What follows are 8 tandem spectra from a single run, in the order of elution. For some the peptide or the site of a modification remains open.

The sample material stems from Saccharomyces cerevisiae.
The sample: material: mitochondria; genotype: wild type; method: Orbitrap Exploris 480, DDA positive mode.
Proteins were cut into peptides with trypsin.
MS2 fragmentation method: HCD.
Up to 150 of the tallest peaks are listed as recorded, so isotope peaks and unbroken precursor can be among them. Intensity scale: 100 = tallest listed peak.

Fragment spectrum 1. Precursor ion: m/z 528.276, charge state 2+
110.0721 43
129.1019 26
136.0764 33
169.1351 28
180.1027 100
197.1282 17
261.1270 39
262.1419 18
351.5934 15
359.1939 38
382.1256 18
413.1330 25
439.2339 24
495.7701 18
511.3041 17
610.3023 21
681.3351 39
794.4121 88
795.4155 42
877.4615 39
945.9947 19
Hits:
1) IM[Oxidation]LANHPDK isolated at M+1: confident
PTMs: oxidation on M2
Assigned peaks: 262.14 = y2, 359.19 = y3, 610.30 = y5, 681.34 = y6, 794.41 = y7, 261.13 = b2, 129.10 = y1-H2O, 877.46 = y8-CH4SO, 197.13 = b2-CH4SO, 110.07 = imm H, 795.42 = y7 iso1

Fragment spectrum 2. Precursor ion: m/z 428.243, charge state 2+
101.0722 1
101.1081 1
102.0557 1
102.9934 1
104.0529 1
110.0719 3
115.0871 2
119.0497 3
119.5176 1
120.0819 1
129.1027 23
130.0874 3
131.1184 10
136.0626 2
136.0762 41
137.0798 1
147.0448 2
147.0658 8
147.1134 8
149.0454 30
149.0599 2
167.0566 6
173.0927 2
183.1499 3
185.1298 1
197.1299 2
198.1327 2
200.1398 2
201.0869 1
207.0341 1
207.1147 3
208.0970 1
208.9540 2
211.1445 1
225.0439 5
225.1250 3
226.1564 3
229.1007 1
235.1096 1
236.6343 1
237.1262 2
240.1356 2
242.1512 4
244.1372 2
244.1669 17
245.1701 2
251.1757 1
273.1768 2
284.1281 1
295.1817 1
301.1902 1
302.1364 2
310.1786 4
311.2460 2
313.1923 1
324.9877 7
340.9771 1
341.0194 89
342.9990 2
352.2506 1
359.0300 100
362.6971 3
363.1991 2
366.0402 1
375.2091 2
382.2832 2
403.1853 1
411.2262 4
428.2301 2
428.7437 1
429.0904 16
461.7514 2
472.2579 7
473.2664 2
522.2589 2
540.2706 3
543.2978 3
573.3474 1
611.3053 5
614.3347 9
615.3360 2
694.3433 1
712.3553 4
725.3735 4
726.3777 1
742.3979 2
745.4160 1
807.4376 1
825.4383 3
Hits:
1) LQAAPMPK: fairly confident
PTMs: none
Assigned peaks: 147.11 = y1, 244.17 = y2, 375.21 = y3, 472.26 = y4, 236.63 = y4++, 543.30 = y5, 614.33 = y6, 742.40 = y7, 242.15 = b2, 313.19 = b3, 129.10 = y1-H2O, 130.09 = y1-NH3, 226.16 = y2-H2O, 725.37 = y7-NH3, 225.13 = b2-NH3, 295.18 = b3-H2O, 101.07 = imm Q, 101.11 = imm K, 104.05 = imm M, 245.17 = y2 iso1, 615.34 = y6 iso1, 726.38 = y7-NH3 iso1

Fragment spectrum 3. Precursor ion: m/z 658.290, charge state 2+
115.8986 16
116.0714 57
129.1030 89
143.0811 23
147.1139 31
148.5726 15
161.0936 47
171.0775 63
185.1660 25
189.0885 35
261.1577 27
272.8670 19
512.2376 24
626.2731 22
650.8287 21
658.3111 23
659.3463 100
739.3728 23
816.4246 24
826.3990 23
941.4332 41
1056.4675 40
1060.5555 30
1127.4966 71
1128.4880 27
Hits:
1) STADDSLNN[Deamidated]SYK: fairly confident
2) STADDSLN[Deamidated]NSYK: doubtful
PTMs: deamidation on N9
Assigned peaks (top candidate): 147.11 = y1, 512.24 = y4, 626.27 = y5, 739.37 = y6, 826.40 = y7, 941.43 = y8, 1056.47 = y9, 1127.50 = y10, 189.09 = b2, 129.10 = y1-H2O, 171.08 = b2-H2O, 161.09 = a2

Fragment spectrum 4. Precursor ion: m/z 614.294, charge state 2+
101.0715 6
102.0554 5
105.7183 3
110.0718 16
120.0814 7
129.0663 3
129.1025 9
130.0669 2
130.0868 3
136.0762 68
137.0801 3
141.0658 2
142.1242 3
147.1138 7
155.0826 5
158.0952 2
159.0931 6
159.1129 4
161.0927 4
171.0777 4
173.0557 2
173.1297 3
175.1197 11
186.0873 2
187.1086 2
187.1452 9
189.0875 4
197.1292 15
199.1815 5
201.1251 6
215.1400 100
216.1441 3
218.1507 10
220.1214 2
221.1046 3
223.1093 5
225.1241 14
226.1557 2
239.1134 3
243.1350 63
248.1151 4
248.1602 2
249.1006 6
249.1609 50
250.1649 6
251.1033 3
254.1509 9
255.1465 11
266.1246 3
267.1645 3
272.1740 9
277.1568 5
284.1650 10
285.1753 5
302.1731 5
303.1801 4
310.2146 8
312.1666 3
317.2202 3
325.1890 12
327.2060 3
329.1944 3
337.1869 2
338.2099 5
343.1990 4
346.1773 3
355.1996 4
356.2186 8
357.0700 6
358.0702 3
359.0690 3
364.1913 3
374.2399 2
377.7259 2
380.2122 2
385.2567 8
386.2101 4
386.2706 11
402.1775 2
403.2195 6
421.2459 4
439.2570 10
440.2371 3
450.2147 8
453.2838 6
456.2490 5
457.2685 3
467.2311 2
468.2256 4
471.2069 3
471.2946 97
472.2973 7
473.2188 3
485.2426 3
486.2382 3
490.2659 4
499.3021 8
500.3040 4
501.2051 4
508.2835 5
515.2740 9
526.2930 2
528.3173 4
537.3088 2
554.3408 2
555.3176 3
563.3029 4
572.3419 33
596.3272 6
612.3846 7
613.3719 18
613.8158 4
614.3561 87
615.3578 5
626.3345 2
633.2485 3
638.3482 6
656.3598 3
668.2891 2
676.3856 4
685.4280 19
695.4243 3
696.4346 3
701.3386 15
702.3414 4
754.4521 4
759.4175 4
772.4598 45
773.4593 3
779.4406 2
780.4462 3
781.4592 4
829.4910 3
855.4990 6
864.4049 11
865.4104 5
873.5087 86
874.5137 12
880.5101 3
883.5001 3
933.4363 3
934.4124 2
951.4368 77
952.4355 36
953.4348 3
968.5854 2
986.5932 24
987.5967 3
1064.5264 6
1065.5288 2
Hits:
1) YISYGEWGPR: confident
PTMs: none
Assigned peaks: 175.12 = y1, 272.17 = y2, 329.19 = y3, 515.27 = y4, 701.34 = y6, 864.40 = y7, 951.44 = y8, 1064.53 = y9, 277.16 = b2, 364.19 = b3, 158.10 = y1-NH3, 255.15 = y2-NH3, 312.17 = y3-NH3, 933.44 = y8-H2O, 934.41 = y8-NH3, 346.18 = b3-H2O, 249.16 = a2, 102.06 = imm E, 136.08 = imm Y, 159.09 = imm W, 137.08 = imm Y iso1, 250.16 = a2 iso1, 702.34 = y6 iso1, 865.41 = y7 iso1, 952.44 = y8 iso1, 953.43 = y8 iso2, 1065.53 = y9 iso1

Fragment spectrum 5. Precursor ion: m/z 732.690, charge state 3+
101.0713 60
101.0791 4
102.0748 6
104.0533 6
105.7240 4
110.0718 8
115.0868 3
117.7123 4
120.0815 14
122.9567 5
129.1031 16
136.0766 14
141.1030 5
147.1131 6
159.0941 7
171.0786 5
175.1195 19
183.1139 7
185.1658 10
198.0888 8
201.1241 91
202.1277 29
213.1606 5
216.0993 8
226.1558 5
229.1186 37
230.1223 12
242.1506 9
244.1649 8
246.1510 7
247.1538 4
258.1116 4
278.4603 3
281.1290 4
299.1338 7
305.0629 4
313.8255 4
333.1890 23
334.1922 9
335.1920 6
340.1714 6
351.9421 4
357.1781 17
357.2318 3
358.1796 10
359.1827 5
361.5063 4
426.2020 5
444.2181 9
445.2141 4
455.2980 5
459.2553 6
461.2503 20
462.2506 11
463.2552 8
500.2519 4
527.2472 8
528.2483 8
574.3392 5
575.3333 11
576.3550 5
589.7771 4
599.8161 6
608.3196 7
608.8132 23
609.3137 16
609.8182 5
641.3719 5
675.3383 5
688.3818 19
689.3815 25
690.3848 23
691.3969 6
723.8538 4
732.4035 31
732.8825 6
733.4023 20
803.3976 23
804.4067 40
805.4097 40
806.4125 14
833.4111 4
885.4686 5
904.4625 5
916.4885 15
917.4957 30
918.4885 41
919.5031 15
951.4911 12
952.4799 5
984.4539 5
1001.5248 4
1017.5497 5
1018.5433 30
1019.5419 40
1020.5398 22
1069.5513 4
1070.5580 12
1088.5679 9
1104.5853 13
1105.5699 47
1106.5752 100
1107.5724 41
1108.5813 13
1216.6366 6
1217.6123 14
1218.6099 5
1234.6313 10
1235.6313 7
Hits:
1) KNVLWDENNMSEYLTNPK isolated at M+1: tentative
Assigned peaks: 147.11 = y1, 244.16 = y2, 459.26 = y4, 951.49 = y8, 455.30 = b4, 641.37 = b5, 500.25 = b8++, 129.10 = y1-H2O, 226.16 = y2-H2O, 589.78 = y10-H2O++, 104.05 = imm M, 136.08 = imm Y, 159.09 = imm W

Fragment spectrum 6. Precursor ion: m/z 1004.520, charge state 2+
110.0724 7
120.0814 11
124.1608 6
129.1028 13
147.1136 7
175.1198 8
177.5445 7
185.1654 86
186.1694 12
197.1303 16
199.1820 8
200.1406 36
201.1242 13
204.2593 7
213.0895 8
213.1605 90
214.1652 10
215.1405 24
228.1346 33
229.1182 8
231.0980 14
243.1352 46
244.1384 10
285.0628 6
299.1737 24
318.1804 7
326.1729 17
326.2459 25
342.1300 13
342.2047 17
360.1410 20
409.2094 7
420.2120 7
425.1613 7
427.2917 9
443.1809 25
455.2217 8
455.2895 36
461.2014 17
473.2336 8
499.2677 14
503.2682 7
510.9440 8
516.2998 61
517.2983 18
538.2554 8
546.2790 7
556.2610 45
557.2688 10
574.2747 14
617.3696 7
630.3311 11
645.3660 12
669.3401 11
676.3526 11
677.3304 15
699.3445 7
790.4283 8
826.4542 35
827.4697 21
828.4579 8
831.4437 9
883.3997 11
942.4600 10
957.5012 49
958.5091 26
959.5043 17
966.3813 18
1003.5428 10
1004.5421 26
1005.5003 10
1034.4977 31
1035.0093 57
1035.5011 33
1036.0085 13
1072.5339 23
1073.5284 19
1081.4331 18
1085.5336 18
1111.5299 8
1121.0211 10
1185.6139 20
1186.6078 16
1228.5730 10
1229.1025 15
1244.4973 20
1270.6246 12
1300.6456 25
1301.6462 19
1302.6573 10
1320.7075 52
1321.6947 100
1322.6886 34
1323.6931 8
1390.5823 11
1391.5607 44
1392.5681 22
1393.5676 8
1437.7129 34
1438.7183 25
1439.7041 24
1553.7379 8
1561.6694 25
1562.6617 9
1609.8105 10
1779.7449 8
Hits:
1) ITEETIPYGTLIWATGN[Deamidated]K: tentative
Assigned peaks: 147.11 = y1, 420.21 = y4, 677.33 = y6, 1321.69 = y12, 215.14 = b2, 473.23 = b4, 574.27 = b5, 129.10 = y1-H2O, 197.13 = b2-H2O, 326.17 = b3-H2O, 455.22 = b4-H2O, 556.26 = b5-H2O, 546.28 = a5, 557.27 = b5-H2O iso1, 1322.69 = y12 iso1, 1323.69 = y12 iso2

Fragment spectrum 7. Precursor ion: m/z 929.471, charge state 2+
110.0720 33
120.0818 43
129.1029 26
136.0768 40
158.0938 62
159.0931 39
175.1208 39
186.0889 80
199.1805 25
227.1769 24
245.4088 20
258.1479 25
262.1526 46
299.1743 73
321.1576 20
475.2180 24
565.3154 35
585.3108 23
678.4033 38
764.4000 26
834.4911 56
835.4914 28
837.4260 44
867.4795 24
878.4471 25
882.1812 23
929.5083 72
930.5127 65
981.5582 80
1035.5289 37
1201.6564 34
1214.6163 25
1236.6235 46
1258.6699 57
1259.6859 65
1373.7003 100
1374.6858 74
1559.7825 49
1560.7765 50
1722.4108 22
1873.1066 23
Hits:
1) NALWN[Deamidated]GGYFGVIYQVR: fairly confident
PTMs: deamidation on N5
Assigned peaks: 175.12 = y1, 565.32 = y4, 678.40 = y5, 834.49 = y7, 981.56 = y8, 1201.66 = y10, 1258.67 = y11, 1373.70 = y12, 1559.78 = y13, 186.09 = b2, 299.17 = b3, 158.09 = a2, 120.08 = imm F, 136.08 = imm Y, 159.09 = imm W, 835.49 = y7 iso1, 1560.78 = y13 iso1

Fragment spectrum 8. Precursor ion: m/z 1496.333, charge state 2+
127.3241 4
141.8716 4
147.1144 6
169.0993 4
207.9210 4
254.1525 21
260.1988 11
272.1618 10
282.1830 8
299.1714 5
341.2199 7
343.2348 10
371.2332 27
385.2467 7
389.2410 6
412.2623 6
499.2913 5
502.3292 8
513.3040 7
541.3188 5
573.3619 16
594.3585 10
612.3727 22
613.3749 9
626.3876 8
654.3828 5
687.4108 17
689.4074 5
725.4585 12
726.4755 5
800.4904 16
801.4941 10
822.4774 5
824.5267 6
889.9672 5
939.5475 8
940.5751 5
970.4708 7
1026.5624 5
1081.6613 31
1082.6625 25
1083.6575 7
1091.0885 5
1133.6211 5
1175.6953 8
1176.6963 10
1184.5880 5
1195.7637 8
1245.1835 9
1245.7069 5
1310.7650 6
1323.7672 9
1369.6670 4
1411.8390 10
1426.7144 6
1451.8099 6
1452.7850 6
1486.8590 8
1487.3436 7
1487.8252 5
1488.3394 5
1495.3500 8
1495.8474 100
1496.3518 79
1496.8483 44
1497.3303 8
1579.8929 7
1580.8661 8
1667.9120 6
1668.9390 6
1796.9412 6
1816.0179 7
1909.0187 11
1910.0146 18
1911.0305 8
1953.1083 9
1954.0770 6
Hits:
1) VTAVIGAIVDVHFEQ[Deamidated]SELPAILNALEIK isolated at M+1: fairly confident
PTMs: deamidation on Q15
Assigned peaks: 147.11 = y1, 260.20 = y2, 389.24 = y3, 502.33 = y4, 573.36 = y5, 687.41 = y6, 800.49 = y7, 1081.66 = y10, 1323.77 = y12, 1668.94 = y15, 1816.02 = y16, 1026.56 = y18++, 1133.62 = y20++, 272.16 = b3, 371.23 = b4, 612.37 = b7, 725.46 = b8, 824.53 = b9, 939.55 = b10, 1175.70 = b12, 1451.81 = b14, 1580.87 = b15, 1796.94 = b17, 1910.01 = b18, 1245.18 = b24++, 254.15 = b3-H2O, 594.36 = b7-H2O, 889.97 = b17-H2O++, 343.23 = a4, 1486.86 = precursor-H2O++, 1495.85 = precursor++, 169.10 = PA internal, 282.18 = LPA internal, 299.17 = LNA internal, 341.22 = ILN internal, 385.25 = TAVI internal, 613.37 = b7 iso1, 801.49 = y7 iso1, 1082.66 = y10 iso1, 1083.66 = y10 iso2, 1176.70 = b12 iso1, 1496.35 = precursor++ iso1, 1496.85 = precursor++ iso2, 1911.03 = b18 iso1